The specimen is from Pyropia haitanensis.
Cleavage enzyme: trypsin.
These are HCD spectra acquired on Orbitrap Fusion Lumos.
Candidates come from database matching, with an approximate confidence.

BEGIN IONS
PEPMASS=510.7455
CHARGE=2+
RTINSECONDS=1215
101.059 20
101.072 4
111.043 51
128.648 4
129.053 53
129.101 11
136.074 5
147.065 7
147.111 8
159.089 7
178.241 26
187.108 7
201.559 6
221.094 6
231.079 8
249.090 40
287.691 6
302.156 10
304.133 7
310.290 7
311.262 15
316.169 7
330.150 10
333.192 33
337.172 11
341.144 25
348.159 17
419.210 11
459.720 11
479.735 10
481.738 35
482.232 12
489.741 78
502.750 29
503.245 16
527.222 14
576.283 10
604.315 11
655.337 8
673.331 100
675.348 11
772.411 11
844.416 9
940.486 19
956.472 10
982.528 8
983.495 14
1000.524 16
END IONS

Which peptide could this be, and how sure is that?
M[+15.9949]TVPGADWK (99%)

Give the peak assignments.
673.331 [y6] | 249.090 [b2] | 333.192 [y2] | 341.144 [internal PGAD] | 348.159 [b3] | 527.222 [internal PGADW] | 772.411 [y7] | 337.172 [y6 2+] | 129.101 [y1-H2O] | 330.150 [b3-H2O] | 576.283 [y5] | 147.111 [y1] | 231.079 [b2-H2O] | 316.169 [y2-NH3] | 221.094 [a2]

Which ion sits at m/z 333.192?
At m/z 333.192 the ion is y2, which denotes the last 2 residues (WK), charge 1+.

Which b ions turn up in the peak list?
b2 and b3.